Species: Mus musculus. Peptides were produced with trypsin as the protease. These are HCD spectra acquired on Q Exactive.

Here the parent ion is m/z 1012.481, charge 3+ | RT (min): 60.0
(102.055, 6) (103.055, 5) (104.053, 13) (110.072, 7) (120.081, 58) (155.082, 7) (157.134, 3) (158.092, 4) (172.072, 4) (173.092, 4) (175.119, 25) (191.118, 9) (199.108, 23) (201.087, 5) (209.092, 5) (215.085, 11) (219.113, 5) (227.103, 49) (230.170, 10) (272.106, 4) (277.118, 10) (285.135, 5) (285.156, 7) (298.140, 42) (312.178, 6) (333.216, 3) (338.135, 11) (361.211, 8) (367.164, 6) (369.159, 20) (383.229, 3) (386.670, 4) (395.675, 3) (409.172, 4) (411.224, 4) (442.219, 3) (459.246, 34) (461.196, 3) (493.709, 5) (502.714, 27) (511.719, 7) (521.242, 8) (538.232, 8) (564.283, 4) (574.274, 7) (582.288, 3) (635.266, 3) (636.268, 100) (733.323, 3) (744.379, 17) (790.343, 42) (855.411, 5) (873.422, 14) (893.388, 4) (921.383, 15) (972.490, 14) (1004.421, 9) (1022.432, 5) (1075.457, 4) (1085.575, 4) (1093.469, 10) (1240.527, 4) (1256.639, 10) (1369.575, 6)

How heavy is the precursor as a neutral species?
The expression (m/z − 1.00728) × 3 evaluates to 3034.421 Da.

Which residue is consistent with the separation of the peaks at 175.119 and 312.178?
The interval measures 137.059 and matches histidine (H), residue mass 137.059.

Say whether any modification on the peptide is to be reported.
Yes, record a TMT 6/10/11-plex tag on the N-terminus and carbamidomethylation on C2.

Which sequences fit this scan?
(+229.16)-MC(+57.02)DPGMTAFEPEALGNLVEGLDFHR, confident, 99%

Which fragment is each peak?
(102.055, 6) [immonium E] (103.055, 5) [?] (104.053, 13) [immonium M] (110.072, 7) [immonium H] (120.081, 58) [immonium F] (155.082, 7) [int. PG] (157.134, 3) [?] (158.092, 4) [y1-NH3] (172.072, 4) [int. GN] (173.092, 4) [int. TA] (175.119, 25) [y1] (191.118, 9) [int. AF-CO] (199.108, 23) [int. EP-CO] (201.087, 5) [int. EA] (209.092, 5) [int. EP-H2O] (215.085, 11) [?] (219.113, 5) [int. AF] (227.103, 49) [int. EP] (230.170, 10) [whole tag] (272.106, 4) [?] (277.118, 10) [int. FE] (285.135, 5) [int. FH] (285.156, 7) [int. LGN] (298.140, 42) [int. PEA] (312.178, 6) [y2] (333.216, 3) [a1] (338.135, 11) [?] (361.211, 8) [b1] (367.164, 6) [?] (369.159, 20) [?] (383.229, 3) [?] (386.670, 4) [?] (395.675, 3) [?] (409.172, 4) [?] (411.224, 4) [int. PEAL] (442.219, 3) [y3-NH3] (459.246, 34) [y3] (461.196, 3) [?] (493.709, 5) [?] (502.714, 27) [?] (511.719, 7) [?] (521.242, 8) [b2] (538.232, 8) [?] (564.283, 4) [?] (574.274, 7) [y4] (582.288, 3) [int. PEALGN] (635.266, 3) [?] (636.268, 100) [b3] (733.323, 3) [b4] (744.379, 17) [y6] (790.343, 42) [b5] (855.411, 5) [y7-H2O] (873.422, 14) [y7] (893.388, 4) [a6] (921.383, 15) [b6] (972.490, 14) [y8] (1004.421, 9) [b7-H2O] (1022.432, 5) [b7] (1075.457, 4) [b8-H2O] (1085.575, 4) [y9] (1093.469, 10) [b8] (1240.527, 4) [b9] (1256.639, 10) [y11] (1369.575, 6) [b10]

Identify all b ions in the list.
b1, b2, b3, b4, b5, b6, b7, b8, b9 and b10.

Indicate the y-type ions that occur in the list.
y1, y2, y3, y4, y6, y7, y8, y9 and y11.

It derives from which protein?
Calcium/calmodulin-dependent protein kinase type II subunit alpha (Camk2a, P11798), residues 372 to 396.

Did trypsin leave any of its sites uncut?
None were missed.